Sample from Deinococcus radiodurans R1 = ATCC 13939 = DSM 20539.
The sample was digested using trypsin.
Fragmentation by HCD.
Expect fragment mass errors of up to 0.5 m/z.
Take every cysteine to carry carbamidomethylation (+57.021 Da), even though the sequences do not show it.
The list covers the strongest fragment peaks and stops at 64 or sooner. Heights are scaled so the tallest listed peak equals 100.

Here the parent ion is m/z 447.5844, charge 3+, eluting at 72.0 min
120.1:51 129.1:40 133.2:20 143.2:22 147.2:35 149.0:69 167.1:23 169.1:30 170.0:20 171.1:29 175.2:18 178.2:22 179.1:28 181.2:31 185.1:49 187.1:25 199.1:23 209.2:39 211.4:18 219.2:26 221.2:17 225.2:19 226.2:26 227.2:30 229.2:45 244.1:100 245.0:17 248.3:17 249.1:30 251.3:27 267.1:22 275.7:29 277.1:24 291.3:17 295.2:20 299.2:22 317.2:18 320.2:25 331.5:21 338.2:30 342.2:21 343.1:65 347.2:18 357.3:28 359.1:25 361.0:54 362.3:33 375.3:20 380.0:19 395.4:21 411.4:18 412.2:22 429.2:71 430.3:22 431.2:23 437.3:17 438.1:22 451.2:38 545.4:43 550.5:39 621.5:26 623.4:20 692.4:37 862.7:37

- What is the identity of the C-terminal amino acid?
  Lysine, symbol K.

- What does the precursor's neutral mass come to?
  Multiplying (m/z − 1.00728) by 3 gives a neutral mass of 1339.731 Da.

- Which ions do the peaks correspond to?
  y1 at 147.2; y2 at 244.1; y3 at 357.3; y5 at 545.4; y6 at 692.4; y11 2+ at 621.5; b3 at 342.2; b5 at 550.5; b5 2+ at 275.7; y1-H2O at 129.1; y2-H2O at 226.2; imm. F at 120.1

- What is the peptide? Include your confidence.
  VIEHAVFGMLPK
Conf.: very high

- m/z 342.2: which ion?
  What appears at m/z 342.2 is b3, namely the first 3 residues (VIE), charge 1+.

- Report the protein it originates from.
  Large ribosomal subunit protein uL13 (rplM, Q9RXY1), residues 126 to 137.

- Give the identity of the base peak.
  m/z 244.1 is assigned as y2, that is, the last 2 residues (PK), charge 1+.